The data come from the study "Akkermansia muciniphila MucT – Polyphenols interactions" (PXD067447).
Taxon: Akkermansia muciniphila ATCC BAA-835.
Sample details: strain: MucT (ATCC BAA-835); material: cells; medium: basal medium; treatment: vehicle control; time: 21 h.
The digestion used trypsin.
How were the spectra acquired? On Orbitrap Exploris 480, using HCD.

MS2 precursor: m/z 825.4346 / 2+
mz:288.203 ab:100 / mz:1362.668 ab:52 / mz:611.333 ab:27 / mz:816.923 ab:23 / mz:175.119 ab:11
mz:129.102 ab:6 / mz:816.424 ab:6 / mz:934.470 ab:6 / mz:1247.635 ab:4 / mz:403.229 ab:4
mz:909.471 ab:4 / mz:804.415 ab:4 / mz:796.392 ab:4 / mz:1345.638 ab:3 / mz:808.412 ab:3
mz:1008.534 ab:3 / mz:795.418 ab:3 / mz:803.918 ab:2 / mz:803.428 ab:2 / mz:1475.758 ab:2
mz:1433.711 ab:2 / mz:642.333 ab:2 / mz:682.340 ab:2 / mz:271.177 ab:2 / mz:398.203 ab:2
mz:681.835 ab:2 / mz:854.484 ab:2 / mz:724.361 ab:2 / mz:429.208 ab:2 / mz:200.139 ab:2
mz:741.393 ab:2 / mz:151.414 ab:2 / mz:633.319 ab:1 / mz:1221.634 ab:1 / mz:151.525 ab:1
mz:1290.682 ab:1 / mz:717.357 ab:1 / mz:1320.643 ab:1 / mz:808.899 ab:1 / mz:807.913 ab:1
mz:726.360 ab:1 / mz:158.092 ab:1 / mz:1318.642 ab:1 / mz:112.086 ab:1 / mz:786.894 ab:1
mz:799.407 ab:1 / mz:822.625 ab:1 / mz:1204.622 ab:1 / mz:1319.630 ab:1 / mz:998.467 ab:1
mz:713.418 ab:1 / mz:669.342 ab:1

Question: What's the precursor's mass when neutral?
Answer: 1648.855 Da, found by subtracting 1.00728 from the m/z and multiplying the difference by 2.

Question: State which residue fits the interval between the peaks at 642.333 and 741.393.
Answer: The residue matching the gap of 99.060 is valine (V), residue mass 99.068.

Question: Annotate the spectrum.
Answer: 175.119 -> y1 +R; 288.203 -> y2 +L; 403.229 -> y3 +D; 633.319 -> y5 +TE; 909.471 -> y7 +IY; 1008.534 -> y8 +V; 611.333 -> y10²⁺ +GR; 200.139 -> b2 +AK; 429.208 -> b4 +ND; 642.333 -> b6 +GR; 741.393 -> b7 +V; 854.484 -> b8 +I; 1247.635 -> b11 +YTE; 1362.668 -> b12 +D; 681.835 -> b12²⁺; 1475.758 -> b13 +L; 158.092 -> y1-NH3; 271.177 -> y2-NH3; 1204.622 -> y10-NH3; 1433.711 -> y12-NH3; 717.357 -> y12-NH3²⁺; 1345.638 -> b12-NH3; 816.424 -> precursor-H2O²⁺; 816.923 -> precursor-NH3²⁺; 112.086 -> Imm-R-NH3; 682.340 -> b12²⁺ M+1

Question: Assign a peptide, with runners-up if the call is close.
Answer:
  AKNDGRVIYTEDLR (confidence 99%)